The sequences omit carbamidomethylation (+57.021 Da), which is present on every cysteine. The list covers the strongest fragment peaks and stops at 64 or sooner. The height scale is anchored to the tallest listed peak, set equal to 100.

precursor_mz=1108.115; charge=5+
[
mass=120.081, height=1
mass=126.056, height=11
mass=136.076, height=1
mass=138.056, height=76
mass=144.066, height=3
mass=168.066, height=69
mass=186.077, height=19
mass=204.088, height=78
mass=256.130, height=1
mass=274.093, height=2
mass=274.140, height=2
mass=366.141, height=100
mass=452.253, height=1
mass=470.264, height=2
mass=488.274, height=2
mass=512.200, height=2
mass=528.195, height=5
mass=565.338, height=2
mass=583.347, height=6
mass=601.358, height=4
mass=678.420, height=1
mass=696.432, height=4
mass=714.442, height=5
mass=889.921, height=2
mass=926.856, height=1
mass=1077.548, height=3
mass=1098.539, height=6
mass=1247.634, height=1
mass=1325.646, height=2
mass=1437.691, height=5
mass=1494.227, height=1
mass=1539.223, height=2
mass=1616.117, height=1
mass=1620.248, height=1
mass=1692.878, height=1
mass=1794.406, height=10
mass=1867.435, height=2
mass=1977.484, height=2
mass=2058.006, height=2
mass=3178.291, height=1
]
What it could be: no peptide assigned
Neutral mass: 5535.539 Da

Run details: The analysed material came from Homo sapiens. Peptides were produced with trypsin as the protease. Spectra were acquired by HCD fragmentation; the instrument was Q Exactive.